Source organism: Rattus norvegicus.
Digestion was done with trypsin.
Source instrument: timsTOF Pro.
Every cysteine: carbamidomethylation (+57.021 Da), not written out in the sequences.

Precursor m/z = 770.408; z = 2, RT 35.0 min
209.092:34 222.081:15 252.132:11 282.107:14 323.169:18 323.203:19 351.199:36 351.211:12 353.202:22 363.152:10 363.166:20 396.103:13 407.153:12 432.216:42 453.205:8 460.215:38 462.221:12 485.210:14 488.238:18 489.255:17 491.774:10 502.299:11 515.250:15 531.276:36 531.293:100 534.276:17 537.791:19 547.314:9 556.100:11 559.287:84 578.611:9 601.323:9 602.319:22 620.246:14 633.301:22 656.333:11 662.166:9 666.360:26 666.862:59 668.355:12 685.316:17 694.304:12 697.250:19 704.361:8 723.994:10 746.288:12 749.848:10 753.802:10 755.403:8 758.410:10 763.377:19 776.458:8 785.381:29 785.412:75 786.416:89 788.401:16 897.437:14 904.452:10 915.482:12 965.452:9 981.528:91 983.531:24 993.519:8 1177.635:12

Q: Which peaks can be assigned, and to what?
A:
209.092	b2
252.132	int PPG
351.199	int PGPV
363.166	b4
460.215	b5
488.238	y4
559.287	b6
601.323	y5
656.333	b7
666.360	y13++
755.403	b8
785.412	y7
981.528	y9
1177.635	y11

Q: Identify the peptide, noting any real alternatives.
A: (pyro)-QPPGPVPVPSLPSER
Match probability: 0.99

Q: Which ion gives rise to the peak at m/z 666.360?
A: Assignment for m/z 666.360: y13++, i.e. the last 13 residues (PGPVPVPSLPSER), charge 2+.

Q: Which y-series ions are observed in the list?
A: y4, y5, y7, y9, y11 and y13.